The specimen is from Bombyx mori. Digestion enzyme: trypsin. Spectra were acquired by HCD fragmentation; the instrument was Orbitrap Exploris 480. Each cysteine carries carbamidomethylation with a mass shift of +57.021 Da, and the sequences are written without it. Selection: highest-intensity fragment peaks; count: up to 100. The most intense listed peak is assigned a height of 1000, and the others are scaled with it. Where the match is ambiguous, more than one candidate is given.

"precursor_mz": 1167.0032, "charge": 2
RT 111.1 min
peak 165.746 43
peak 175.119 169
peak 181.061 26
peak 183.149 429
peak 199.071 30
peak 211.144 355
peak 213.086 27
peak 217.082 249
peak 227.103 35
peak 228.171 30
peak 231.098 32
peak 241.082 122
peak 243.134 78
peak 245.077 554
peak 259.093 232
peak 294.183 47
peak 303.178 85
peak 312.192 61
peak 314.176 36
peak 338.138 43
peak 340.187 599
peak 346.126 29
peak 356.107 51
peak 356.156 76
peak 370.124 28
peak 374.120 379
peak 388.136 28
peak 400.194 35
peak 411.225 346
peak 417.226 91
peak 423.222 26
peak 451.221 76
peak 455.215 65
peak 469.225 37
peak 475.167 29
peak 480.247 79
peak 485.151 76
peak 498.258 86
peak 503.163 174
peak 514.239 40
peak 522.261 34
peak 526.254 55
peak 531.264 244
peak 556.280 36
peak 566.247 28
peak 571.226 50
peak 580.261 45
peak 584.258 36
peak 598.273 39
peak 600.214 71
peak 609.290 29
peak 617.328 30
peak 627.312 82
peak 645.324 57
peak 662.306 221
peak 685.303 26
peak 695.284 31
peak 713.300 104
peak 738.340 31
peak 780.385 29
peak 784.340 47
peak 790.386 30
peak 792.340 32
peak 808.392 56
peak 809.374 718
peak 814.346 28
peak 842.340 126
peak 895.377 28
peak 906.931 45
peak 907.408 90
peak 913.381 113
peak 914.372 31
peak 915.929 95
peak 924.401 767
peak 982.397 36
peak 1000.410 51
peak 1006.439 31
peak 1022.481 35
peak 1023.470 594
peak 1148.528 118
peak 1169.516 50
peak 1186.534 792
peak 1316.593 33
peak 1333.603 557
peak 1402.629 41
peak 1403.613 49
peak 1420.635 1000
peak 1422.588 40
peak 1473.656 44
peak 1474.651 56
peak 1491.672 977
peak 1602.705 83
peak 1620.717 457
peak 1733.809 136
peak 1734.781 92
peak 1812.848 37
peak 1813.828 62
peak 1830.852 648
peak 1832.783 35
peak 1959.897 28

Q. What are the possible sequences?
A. DEEEPLEASFYVDFMNNQR 99%

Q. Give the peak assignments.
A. 175.119 = y1 | 183.149 = int(PL-CO) | 211.144 = int(PL) | 217.082 = a2 | 227.103 = int(EP) | 231.098 = int(EE-CO) | 241.082 = int(EE-H2O) | 243.134 = int(LE) | 245.077 = b2 | 259.093 = int(EE) | 303.178 = y2 | 340.187 = int(EPL) | 346.126 = a3 | 356.107 = b3-H2O | 370.124 = int(EEE-H2O) | 374.120 = b3 | 388.136 = int(EEE) | 400.194 = y3-NH3 | 411.225 = int(PLEA) | 475.167 = a4 | 485.151 = b4-H2O | 498.258 = int(PLEAS) | 503.163 = b4 | 514.239 = y4-NH3 | 531.264 = y4 | 600.214 = b5 | 645.324 = int(PLEASF) | 662.306 = y5 | 685.303 = a6 | 695.284 = b6-H2O | 713.300 = b6 | 809.374 = y6 | 814.346 = a7 | 842.340 = b7 | 895.377 = b8-H2O | 906.931 = y15-H2O 2+ | 913.381 = b8 | 915.929 = y15 2+ | 924.401 = y7 | 982.397 = b9-H2O | 1000.410 = b9 | 1006.439 = y8-NH3 | 1023.470 = y8 | 1169.516 = y9-NH3 | 1186.534 = y9 | 1333.603 = y10 | 1402.629 = y11-H2O | 1403.613 = y11-NH3 | 1420.635 = y11 | 1473.656 = y12-H2O | 1474.651 = y12-NH3 | 1491.672 = y12 | 1602.705 = y13-H2O | 1620.717 = y13 | 1733.809 = y14 | 1812.848 = y15-H2O | 1813.828 = y15-NH3 | 1830.852 = y15 | 1959.897 = y16

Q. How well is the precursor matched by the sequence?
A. With a calculated m/z of 1167.0050, the error comes to -1.5 ppm.

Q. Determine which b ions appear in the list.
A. b2, b3, b4, b5, b6, b7, b8 and b9.